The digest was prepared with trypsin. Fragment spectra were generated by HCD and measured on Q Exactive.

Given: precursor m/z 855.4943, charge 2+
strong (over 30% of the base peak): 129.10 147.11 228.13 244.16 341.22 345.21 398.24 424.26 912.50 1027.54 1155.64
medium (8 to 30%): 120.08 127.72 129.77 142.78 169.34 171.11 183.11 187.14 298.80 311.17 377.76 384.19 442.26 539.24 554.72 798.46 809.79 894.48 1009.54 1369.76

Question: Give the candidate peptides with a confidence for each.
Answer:
- AGVITLKDPTNALATPK (very high)

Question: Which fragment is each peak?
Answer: [(244.16, "y2"), (912.50, "y9"), (129.10, "y1-H2O"), (424.26, "b5-H2O"), (228.13, "b3"), (345.21, "y3"), (398.24, "y4-H2O"), (1155.64, "y11"), (1027.54, "y10"), (341.22, "b4"), (147.11, "y1"), (798.46, "b8"), (442.26, "b5"), (1009.54, "y10-H2O"), (384.19, "internal PTNA"), (1369.76, "y13")]

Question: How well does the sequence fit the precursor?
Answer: The deviation from the calculated m/z of 855.4934 is +1.0 ppm.

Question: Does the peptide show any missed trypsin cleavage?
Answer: Count: 1. Location: after K7.

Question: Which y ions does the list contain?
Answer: y1, y2, y3, y9, y10, y11 and y13.

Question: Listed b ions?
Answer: b3, b4, b5 and b8.